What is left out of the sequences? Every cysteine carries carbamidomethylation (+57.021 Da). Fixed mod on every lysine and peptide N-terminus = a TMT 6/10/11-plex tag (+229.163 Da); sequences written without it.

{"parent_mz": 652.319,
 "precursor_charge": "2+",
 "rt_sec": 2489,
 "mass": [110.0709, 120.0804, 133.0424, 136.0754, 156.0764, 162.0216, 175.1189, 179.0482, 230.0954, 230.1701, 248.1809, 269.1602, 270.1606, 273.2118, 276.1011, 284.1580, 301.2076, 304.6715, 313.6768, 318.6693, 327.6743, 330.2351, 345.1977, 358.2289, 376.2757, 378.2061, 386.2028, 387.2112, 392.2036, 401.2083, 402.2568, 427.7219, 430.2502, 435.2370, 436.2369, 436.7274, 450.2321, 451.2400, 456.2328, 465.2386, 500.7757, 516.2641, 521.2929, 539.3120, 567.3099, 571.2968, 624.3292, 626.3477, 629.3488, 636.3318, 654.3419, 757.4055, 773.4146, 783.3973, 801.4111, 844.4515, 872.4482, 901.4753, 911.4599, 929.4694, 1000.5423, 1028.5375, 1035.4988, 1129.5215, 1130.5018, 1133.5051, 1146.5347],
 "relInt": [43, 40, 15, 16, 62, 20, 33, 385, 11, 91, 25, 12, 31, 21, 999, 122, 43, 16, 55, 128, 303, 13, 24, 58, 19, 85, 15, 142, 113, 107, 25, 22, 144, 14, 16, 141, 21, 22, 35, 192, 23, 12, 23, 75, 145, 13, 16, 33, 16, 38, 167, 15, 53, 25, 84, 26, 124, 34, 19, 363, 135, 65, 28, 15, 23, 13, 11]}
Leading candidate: AEHSFAGVPC 0.99
Molecular formula: C54[13C]4H87N14[15N]O17S
Bonds covered: 9 of 9
Protein match: Galactokinase (Galk1, Q9R0N0)
Location: 173-182
Organism: Mus musculus
Ions assigned:
m/z 110.0709: H immonium
m/z 120.0804: F immonium
m/z 133.0424: C(cam) immonium
m/z 179.0482: y1
m/z 230.1701: tag ion
m/z 273.2118: a1
m/z 276.1011: y2
m/z 301.2076: b1
m/z 392.2036: b5-H2O(2+)
m/z 401.2083: b5(2+)
m/z 402.2568: a2
m/z 427.7219: b6-H2O(2+)
m/z 430.2502: b2
m/z 436.7274: b6(2+)
m/z 456.2328: b7-H2O(2+)
m/z 465.2386: b7(2+)
m/z 539.3120: a3
m/z 567.3099: b3
m/z 626.3477: a4
m/z 636.3318: b4-H2O
m/z 654.3419: b4
m/z 773.4146: a5
m/z 783.3973: b5-H2O
m/z 801.4111: b5
m/z 844.4515: a6
m/z 872.4482: b6
m/z 901.4753: a7
m/z 911.4599: b7-H2O
m/z 929.4694: b7
m/z 1000.5423: a8
m/z 1028.5375: b8

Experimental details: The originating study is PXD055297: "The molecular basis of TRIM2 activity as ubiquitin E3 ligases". Species in the dataset: Homo sapiens and Mus musculus. Lysis, reduction/alkylation, SP3 trypsin digestion, TMT isobaric labelling, pooling, offline high pH reversed-phase fractionation; nanoLC C18 with DDA on Orbitrap Fusion Lumos, positive mode. The sample: method: TMT isobaric labelling, high pH reversed-phase fractionation, nanoLC-MS/MS DDA; fraction: fraction 7. The digestion used trypsin. Fragmentation was carried out by HCD.